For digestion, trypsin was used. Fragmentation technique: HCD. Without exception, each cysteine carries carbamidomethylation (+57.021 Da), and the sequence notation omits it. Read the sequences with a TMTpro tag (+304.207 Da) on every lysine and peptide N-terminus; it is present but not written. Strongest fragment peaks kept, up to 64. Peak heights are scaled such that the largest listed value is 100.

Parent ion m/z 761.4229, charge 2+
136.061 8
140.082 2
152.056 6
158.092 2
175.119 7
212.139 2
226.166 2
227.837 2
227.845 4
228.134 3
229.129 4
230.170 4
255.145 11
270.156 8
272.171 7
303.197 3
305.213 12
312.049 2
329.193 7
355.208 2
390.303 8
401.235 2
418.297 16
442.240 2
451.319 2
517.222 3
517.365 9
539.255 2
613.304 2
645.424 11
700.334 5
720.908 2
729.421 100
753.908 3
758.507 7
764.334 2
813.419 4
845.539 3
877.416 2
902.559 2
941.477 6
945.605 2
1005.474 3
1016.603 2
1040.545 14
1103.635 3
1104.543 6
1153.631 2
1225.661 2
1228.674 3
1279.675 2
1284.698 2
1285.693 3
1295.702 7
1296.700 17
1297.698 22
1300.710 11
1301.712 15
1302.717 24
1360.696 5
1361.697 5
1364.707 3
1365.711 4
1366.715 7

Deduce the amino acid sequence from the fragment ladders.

The 2+ precursor ion, m/z 761.4229, has neutral mass 1520.831 Da.

y ions: C-terminus first, starting mass water plus a proton (19.018):
y1 175.119: +156.101 = R
y2 272.171: +97.052 = P
y ion 764.334: +492.163 = a gap, left open
y ion 877.416: +113.082 = L/I
y ion 1005.474: +128.058 = Q
y ion 1104.543: +99.069 = V
Remainder from the last y ion to MH+: 417.30 = L/I with the terminal +304.21

Take a proton (1.007) as the start and read the b series from the N-terminus:
b1 418.297: +417.290 = L/I with the terminal +304.21
b2 517.365: +99.068 = V
b3 645.424: +128.059 = Q
b4 758.507: +113.083 = L/I
b5 845.539: +87.032 = S
b6 902.559: +57.020 = G
b7 1016.603: +114.044 = N
b8 1103.635: +87.032 = S
How far from the last b ion to MH+ minus water? 400.19 = a gap, left open

The complement of y 272.171 lies 147.04 from b 1103.635: M(+15.99)

Calculated mass 1520.831 Da; matched peptide IVQISGNSM[Oxidation]PR. Note that the steps do not separate L from I.

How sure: very strong, 99%
Interpreted peaks:
175.12 y1+ +R
272.17 y2+ +P
764.33 y7+
877.42 y8+ +I
1005.47 y9+ +Q
1104.54 y10+ +V
418.30 b1+ +I
517.37 b2+ +V
645.42 b3+ +Q
758.51 b4+ +I
845.54 b5+ +S
902.56 b6+ +G
1016.60 b7+ +N
1103.64 b8+ +S
158.09 y1-NH3+
255.15 y2-NH3+
355.21 y3-CH4SO+
442.24 y4-CH4SO+
613.30 y6-CH4SO+
700.33 y7-CH4SO+
813.42 y8-CH4SO+
941.48 y9-CH4SO+
1040.55 y10-CH4SO+
390.30 a1+
729.42 parent-CH4SO++
305.21 intact tag